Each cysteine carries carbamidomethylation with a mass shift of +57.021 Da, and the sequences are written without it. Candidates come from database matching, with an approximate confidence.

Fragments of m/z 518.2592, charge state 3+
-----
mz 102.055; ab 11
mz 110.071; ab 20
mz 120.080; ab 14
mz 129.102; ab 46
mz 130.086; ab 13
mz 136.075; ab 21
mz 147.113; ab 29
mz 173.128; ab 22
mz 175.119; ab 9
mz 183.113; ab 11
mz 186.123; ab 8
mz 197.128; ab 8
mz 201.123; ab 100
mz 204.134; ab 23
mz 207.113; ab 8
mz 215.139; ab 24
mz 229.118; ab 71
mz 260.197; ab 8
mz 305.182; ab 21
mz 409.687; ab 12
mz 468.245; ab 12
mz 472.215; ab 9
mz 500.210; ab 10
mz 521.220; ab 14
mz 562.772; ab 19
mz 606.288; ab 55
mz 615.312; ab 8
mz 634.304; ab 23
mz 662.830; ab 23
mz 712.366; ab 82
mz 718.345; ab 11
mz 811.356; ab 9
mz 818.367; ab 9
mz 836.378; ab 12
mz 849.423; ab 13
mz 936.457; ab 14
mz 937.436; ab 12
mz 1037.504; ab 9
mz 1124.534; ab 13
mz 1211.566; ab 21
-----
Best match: VEISSTSHPFYTGK, very high
PTMs: none
Chemical formula: C70H105N17O23
Cleavages seen: 12 of 13
Order not shown by the fragments: V1-E2
Peaks accounted for:
102.055,Imm-E
110.071,Imm-H
120.080,Imm-F
129.102,y1-H2O
130.086,y1-NH3
136.075,Imm-Y
147.113,y1
186.123,y2-H2O
201.123,a2
204.134,y2
229.118,b2
305.182,y3
468.245,y4
562.772,y10^2
606.288,y11^2
615.312,y5
662.830,y12^2
712.366,y6
718.345,y13-H2O^2
849.423,y7
936.457,y8
1037.504,y9
1124.534,y10
1211.566,y11

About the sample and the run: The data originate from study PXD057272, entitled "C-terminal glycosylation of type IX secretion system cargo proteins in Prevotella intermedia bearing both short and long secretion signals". Source organism: Prevotella intermedia ATCC 25611 = DSM 20706. Conditions of this sample: strain: ATCC 25611; medium: brain-heart infusion and tryptic soy broth with hemin, vitamin K and cysteine; time: 24 h growth. Digestion protease: trypsin. Mass spectrometer: Orbitrap Fusion Lumos.